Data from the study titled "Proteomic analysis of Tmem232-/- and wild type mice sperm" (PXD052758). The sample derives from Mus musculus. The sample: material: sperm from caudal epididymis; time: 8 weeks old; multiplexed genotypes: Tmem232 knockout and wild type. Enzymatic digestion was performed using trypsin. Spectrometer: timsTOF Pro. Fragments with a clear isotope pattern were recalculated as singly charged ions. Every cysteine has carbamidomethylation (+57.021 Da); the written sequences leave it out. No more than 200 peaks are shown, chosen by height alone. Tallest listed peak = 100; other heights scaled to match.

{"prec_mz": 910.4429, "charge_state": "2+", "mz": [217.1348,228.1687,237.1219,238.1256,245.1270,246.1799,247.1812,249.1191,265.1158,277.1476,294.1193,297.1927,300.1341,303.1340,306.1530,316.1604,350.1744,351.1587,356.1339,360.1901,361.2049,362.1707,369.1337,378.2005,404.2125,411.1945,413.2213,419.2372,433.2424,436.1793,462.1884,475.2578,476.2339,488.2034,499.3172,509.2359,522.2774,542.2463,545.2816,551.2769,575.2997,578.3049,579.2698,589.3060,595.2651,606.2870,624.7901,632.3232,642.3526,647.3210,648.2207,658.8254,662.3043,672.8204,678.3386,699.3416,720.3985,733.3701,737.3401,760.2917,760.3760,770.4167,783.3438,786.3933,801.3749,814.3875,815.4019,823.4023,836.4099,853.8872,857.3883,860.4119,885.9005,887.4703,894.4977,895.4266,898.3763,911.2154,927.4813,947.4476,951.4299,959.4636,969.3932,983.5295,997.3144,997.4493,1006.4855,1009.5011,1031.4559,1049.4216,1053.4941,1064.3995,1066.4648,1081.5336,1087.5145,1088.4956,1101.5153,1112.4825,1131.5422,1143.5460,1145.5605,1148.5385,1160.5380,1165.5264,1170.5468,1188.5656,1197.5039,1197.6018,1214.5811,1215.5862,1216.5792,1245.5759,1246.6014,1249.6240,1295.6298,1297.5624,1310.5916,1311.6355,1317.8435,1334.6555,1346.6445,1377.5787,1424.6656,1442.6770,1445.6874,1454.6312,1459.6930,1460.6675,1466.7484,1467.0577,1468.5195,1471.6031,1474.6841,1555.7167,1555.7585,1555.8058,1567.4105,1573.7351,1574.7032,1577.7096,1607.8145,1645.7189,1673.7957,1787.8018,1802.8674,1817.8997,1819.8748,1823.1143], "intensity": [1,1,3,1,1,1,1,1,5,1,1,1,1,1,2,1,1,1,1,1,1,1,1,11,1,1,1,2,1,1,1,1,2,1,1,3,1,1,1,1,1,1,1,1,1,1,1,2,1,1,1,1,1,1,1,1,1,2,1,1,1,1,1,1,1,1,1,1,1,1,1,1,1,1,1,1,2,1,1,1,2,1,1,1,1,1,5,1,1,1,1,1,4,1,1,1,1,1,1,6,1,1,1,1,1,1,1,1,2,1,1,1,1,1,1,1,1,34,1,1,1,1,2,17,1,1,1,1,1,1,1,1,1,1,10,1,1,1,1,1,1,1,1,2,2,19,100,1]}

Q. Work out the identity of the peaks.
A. 228.1687: y2-H2O, 237.1219: a2, 238.1256: a2 M+1, 246.1799: y2, 247.1812: y2 M+1, 265.1158: b2, 300.1341: MPA internal, 306.1530: PAH internal, 360.1901: b3-H2O, 361.2049: y3, 378.2005: b3, 413.2213: IMPA internal, 419.2372: PAHL internal, 476.2339: y4, 509.2359: b4, 575.2997: y5, 579.2698: PAHLC internal, 606.2870: b5, 632.3232: y6, 647.3210: y12-H2O²⁺, 672.8204: b12²⁺, 733.3701: y7, 786.3933: a7, 814.3875: b7, 927.4813: b8, 1006.4855: y9, 1087.5145: b9, 1143.5460: y10, 1170.5468: b10-H2O, 1188.5656: b10, 1214.5811: y11, 1215.5862: y11 M+1, 1216.5792: y11 M+2, 1245.5759: b11, 1311.6355: y12, 1424.6656: y13-H2O, 1442.6770: y13, 1555.7585: y14, 1574.7032: b14, 1819.8748: precursor

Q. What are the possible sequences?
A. TYIMPAHLCTGVDDVK (99%)

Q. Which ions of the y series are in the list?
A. y2, y3, y4, y5, y6, y7, y9, y10, y11, y12, y13 and y14.